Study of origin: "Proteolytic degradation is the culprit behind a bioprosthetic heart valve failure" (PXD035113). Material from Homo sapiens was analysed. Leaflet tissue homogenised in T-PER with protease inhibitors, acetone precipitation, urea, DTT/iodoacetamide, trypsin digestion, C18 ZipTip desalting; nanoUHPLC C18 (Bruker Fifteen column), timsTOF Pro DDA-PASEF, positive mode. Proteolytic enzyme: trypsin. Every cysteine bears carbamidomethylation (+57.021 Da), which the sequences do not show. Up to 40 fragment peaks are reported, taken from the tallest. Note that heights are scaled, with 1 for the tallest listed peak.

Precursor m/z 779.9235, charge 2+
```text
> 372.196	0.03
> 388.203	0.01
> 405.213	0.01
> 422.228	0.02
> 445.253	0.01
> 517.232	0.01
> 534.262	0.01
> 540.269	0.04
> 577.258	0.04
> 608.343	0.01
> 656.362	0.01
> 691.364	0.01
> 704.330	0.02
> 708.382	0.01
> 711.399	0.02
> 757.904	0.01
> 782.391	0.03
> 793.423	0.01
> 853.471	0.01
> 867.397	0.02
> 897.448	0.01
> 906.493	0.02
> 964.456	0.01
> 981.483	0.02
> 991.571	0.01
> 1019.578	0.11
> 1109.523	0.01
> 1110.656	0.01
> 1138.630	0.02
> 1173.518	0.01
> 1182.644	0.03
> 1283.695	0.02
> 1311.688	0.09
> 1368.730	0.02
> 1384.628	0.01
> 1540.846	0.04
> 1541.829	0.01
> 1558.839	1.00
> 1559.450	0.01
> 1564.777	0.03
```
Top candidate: unassigned
Neutral mass: 1557.832 Da